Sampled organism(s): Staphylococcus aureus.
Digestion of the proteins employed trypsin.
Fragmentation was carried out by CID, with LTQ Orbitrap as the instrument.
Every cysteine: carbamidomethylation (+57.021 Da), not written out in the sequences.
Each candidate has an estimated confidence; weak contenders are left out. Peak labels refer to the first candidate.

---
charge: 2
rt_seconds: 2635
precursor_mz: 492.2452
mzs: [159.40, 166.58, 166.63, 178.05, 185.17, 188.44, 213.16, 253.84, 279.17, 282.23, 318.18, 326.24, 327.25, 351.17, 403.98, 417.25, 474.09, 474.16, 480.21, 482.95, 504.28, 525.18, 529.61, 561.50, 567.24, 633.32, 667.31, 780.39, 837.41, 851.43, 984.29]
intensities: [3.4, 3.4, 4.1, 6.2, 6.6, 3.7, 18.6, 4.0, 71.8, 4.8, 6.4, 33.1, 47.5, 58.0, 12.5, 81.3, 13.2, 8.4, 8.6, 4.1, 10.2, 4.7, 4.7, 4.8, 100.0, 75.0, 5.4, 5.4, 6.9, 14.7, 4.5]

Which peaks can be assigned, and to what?
351.17: y(3)+
480.21: y(4)+
567.24: y(5)+
318.18: b(3)+
417.25: b(4)+
504.28: b(5)+
633.32: b(6)+
780.39: b(7)+
851.43: b(8)+
185.17: internal LV-CO
213.16: internal LV

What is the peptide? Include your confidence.
GFLVSEFAN (99%)